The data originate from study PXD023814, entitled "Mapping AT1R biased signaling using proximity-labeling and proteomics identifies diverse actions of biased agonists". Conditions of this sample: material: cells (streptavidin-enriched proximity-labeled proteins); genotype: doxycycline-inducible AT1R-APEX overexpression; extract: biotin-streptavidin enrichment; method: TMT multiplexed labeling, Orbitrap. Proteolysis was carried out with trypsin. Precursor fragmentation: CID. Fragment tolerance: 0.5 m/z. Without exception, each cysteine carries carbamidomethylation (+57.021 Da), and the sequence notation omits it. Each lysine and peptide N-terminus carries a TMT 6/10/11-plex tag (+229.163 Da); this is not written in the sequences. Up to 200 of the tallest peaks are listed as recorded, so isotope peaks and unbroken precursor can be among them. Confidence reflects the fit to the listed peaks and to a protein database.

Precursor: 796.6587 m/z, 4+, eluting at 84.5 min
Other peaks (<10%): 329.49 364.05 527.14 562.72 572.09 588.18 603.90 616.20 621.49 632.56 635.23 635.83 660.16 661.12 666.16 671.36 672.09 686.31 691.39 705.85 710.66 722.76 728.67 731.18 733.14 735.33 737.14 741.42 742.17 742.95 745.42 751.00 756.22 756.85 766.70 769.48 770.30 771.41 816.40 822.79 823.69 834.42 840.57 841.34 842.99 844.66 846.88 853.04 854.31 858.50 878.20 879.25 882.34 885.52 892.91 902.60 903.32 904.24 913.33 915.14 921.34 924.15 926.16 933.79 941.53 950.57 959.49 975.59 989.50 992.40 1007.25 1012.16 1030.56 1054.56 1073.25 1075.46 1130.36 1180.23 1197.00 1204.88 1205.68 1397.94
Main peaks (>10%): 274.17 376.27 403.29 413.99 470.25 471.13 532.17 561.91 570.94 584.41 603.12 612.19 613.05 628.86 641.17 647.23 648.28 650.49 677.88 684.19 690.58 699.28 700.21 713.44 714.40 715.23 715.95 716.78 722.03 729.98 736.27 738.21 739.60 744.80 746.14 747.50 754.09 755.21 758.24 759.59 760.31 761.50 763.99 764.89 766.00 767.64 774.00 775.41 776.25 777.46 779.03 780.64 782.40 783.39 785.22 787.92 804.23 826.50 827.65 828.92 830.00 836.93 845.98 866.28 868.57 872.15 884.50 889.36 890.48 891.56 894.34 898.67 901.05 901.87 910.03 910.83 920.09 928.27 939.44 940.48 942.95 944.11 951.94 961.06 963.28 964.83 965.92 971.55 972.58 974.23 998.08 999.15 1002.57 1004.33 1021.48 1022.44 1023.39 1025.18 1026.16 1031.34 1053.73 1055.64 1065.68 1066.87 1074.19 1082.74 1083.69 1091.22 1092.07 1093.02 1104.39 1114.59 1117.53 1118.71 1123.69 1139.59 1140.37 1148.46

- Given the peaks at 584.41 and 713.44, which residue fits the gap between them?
  The residue mass of glutamate (E) is 129.04, which matches the gap of 129.03.

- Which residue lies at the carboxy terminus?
  R, that is, arginine.

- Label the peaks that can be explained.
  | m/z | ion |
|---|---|
| 274.17 | y2 |
| 532.17 | y4 |
| 647.23 | y5 |
| 776.25 | y6 |
| 889.36 | y7 |
| 1117.53 | y9 |
| 894.34 | y14++ |
| 1022.44 | y17++ |
| 584.41 | b3 |
| 713.44 | b4 |
| 826.50 | b5 |
| 939.44 | b6 |
| 763.99 | b12++ |
| 910.03 | b14++ |
| 1082.74 | b17-H2O++ |
| 648.28 | y5 isotope |
| 714.40 | b4 isotope |
| 827.65 | b5 isotope |
| 890.48 | y7 isotope |
| 940.48 | b6 isotope |
| 1118.71 | y9 isotope |

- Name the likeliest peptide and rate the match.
  1) QILEILNSTGVEYETFDILEDEEVR, probability 99%

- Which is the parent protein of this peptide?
  Glutaredoxin-3 (GLRX3, O76003), residues 266 to 290.

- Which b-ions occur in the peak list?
  b3, b4, b5, b6, b12 and b14.

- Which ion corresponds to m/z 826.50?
  The ion b5 accounts for m/z 826.50: the first 5 residues (QILEI), charge 1+.